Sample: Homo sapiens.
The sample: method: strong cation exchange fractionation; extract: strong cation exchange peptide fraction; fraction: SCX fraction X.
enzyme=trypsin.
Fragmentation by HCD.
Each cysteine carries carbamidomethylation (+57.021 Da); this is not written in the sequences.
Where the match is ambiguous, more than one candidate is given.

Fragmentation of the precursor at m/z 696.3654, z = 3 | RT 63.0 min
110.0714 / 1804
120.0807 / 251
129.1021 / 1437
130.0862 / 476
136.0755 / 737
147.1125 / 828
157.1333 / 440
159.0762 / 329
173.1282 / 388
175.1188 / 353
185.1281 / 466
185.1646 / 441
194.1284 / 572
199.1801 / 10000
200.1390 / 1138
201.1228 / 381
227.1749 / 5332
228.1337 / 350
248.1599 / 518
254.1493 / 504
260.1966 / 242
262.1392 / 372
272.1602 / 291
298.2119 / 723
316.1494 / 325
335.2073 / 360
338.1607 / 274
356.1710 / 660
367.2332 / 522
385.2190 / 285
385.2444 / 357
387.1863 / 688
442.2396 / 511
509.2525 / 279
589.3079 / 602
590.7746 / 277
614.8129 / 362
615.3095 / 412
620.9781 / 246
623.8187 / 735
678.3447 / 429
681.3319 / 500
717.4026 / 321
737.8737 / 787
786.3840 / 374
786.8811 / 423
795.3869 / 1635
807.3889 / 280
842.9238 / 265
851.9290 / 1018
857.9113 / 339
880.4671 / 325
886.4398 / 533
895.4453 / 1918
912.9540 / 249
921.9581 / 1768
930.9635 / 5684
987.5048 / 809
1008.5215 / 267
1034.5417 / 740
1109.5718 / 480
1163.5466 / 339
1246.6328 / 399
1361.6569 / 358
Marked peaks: y1 +K 147.1125 | y2 +T 248.1599 | y3 +H 385.2190 | y4 +G 442.2396 | y5 +F 589.3079 | y6 +K 717.4026 | y7 +Y 880.4671 | y8 +Q 1008.5215 | y9 +T 1109.5718 | y10 +H 1246.6328 | y10++ 623.8187 | y11 +D 1361.6569 | y11++ 681.3319 | y12++ +I 737.8737 | y13++ +D 795.3869 | y15++ +SI 895.4453 | y16++ +A 930.9635 | y16+++ 620.9781 | y17++ +L 987.5048 | b2 +LL 227.1749 | b3 +A 298.2119 | b4 +S 385.2444 | y1-H2O 129.1021 | y1-NH3 130.0862 | y10-H2O++ 614.8129 | y10-NH3++ 615.3095 | y13-H2O++ 786.3840 | y13-NH3++ 786.8811 | y15-H2O++ 886.4398 | y16-H2O++ 921.9581 | b4-H2O 367.2332 | a2 199.1801 | internal LA-CO 157.1333 | internal AS 159.0762 | internal SI-CO 173.1282 | internal LA 185.1281 | internal SI 201.1228 | internal LAS-H2O 254.1493 | internal LAS 272.1602 | internal SID 316.1494 | internal ASID 387.1863 | Imm-H 110.0714 | Imm-F 120.0807 | Imm-Y 136.0755
Interpretation: LLASIDIDHTQYKFGHTK
Chance of being right: 0.90
Molecular formula: C95H147N25O28; Mass error: -5.0 ppm; Share of listed intensity explained: 84%; Backbone bonds with an ion: 17 of 17; Precursor neutral mass: 2086.074 Da; Order not fixed by the main ion series: none